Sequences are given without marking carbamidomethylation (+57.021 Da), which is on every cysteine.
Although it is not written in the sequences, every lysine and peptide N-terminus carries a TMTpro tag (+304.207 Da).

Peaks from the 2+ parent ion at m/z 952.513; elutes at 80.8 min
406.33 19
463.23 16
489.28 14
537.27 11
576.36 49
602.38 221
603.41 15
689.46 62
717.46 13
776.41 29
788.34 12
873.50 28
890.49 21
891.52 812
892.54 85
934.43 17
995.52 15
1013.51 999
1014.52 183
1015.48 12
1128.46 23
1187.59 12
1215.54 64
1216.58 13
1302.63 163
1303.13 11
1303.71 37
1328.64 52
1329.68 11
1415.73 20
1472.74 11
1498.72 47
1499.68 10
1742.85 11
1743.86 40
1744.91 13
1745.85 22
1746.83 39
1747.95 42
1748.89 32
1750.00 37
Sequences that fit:
- TGLLSDPGAADIGWAR (0.99)
PTMs: only the fixed ones
Calculated monoisotopic mass: 1903.0124 Da
Backbone bonds with an ion: 11 of 15
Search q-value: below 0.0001
From protein: Phytoene desaturase, pro-zeta-carotene producing (KY5_7135, A0A291QL15)
Taxon: Streptomyces formicae
Residues whose order the peaks leave open: P7-A9, W14-R16
Peak assignments: b2+ at 463.23, y4+ at 489.28, b3+ at 576.36, y5+ at 602.38, y5+ 13C at 603.41, b4+ at 689.46, b5+ at 776.41, y7+ at 788.34, b6-H2O+ at 873.50, b6+ at 891.52, b6+ 13C at 892.54, y10-H2O+ at 995.52, y10+ at 1013.51, y10+ 13C at 1014.52, y11+ at 1128.46, b10+ at 1187.59, y12+ at 1215.54, y12+ 13C at 1216.58, b11+ at 1302.63, y13+ at 1328.64, y13+ 13C at 1329.68, b12+ at 1415.73, b13+ at 1472.74, y15+ at 1498.72, y15+ 13C at 1499.68

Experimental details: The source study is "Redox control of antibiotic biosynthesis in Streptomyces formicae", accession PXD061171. Sample origin: Streptomyces formicae. The sample: material: whole-cell biomass; medium: SFM agar; time: 5 days growth. The peptides come from proteins digested with trypsin. Instrument: Orbitrap Eclipse; fragmentation: CID. The fragment scans are low resolution (about ±0.5 m/z).